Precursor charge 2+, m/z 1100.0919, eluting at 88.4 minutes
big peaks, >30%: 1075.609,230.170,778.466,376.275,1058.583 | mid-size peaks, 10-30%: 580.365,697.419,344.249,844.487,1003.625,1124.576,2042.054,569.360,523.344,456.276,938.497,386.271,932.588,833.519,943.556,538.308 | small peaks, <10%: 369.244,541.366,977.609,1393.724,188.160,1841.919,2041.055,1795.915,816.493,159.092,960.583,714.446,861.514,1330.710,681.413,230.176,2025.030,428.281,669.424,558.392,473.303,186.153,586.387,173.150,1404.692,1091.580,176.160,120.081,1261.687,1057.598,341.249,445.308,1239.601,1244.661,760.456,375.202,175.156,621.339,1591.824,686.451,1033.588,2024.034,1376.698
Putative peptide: (tmt)-RSIQFVDWC(cam)PTGFK(tmt) - 0.99
Share of listed intensity explained: 76% | Cleavages seen: 13 of 13 | Measured neutral mass: 2198.169 Da | Residues the ladder does not order: none
Ion assignments: imm F 120.081, imm W 159.092, intact tag 230.170, internal QFV 375.202, y1 376.275, b1 386.271, a2 445.308, b2-NH3 456.276, b2 473.303, y2 523.344, b7 2+ 538.308, a3 558.392, b3-NH3 569.360, y3 580.365, b3 586.387, y4 681.413, a4 686.451, b4-NH3 697.419, b4 714.446, y5-H2O 760.456, y5 778.466, a5 833.519, b5-NH3 844.487, b5 861.514, a6 932.588, y6 938.497, b6-NH3 943.556, b6 960.583, b7-H2O 1057.598, b7-NH3 1058.583, b7 1075.609, prec-NH3 2+ 1091.580, y7 1124.576, y8 1239.601, b8-NH3 1244.661, b8 1261.687, b9-NH3 1404.692, y13-H2O 1795.915

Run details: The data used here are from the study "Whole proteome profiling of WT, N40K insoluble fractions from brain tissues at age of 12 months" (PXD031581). The specimen is from Mus musculus. The protease here was trypsin. The instrument in this experiment was Q Exactive HF; ions were fragmented by HCD.